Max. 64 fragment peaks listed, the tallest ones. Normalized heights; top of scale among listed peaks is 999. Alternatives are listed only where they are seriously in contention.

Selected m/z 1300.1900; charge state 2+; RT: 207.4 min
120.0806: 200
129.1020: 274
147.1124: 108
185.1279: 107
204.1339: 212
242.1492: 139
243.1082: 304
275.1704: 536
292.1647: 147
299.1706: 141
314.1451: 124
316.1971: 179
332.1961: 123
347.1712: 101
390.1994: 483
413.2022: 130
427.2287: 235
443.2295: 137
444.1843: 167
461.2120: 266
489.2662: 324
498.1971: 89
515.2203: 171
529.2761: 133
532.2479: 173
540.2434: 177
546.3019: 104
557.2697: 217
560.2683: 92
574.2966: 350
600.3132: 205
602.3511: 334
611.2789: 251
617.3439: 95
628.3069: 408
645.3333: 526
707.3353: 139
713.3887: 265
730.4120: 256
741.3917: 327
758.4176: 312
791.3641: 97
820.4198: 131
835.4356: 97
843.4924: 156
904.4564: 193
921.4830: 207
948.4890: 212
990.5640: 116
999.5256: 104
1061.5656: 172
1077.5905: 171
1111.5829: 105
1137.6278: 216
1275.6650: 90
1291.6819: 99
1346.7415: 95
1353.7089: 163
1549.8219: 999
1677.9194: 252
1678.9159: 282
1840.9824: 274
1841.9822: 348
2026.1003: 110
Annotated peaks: 147.1124 (y1 +K) | 204.1339 (y2 +G) | 275.1704 (y3 +A) | 390.1994 (y4 +D) | 489.2662 (y5 +V) | 602.3511 (y6 +L) | 730.4120 (y7 +Q) | 843.4924 (y8 +L) | 990.5640 (y9 +F) | 1137.6278 (y10 +F) | 1353.7089 (y12 +TD) | 1549.8219 (y14 +PV) | 1677.9194 (y15 +K) | 1840.9824 (y16 +Y) | 185.1279 (b2 +LA) | 299.1706 (b3 +N) | 427.2287 (b4 +Q) | 574.2966 (b5 +F) | 645.3333 (b6 +A) | 758.4176 (b7 +I) | 921.4830 (b8 +Y) | 1346.7415 (b12) | 129.1020 (y1-H2O) | 1077.5905 (y19-H2O(2+)) | 557.2697 (b5-NH3) | 628.3069 (b6-NH3) | 741.3917 (b7-NH3) | 904.4564 (b8-NH3) | 546.3019 (a5) | 617.3439 (a6) | 242.1492 (int. LQ) | 243.1082 (int. NQ) | 292.1647 (int. YK) | 314.1451 (int. ANQ) | 332.1961 (int. FAI) | 347.1712 (int. QFA) | 413.2022 (int. PVTD) | 461.2120 (int. ANQF) | 560.2683 (int. PVTDF) | 707.3353 (int. PVTDFF) | 120.0806 (immonium F) | 1678.9159 (y15 M+1) | 1841.9822 (y16 M+1)
Top hit: LANQFAIYKPVTDFFLQLVDAGK selected as M+1
Match probability: 0.90
Mods: none | Theoretical neutral mass: 2597.3894 Da | Explained intensity: 77% | From protein: Leucine-rich PPR motif-containing protein, mitochondrial (LRPPRC, P42704) | Position in protein: 1244-1266 | Precursor neutral mass: 2598.365 Da (M+1 peak)

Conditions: The specimen is from Homo sapiens. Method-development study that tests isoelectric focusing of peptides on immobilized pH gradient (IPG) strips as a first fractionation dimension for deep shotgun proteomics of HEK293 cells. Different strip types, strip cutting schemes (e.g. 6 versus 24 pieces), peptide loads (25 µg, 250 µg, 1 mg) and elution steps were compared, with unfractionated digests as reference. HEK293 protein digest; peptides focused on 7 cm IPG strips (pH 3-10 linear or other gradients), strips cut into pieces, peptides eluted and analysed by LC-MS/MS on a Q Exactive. Conditions of this sample: run type: fraction series; strain: HEK293; material: cells; dose: 250 µg peptide; fraction: 04. Cleaved with trypsin. Fragmentation used: HCD.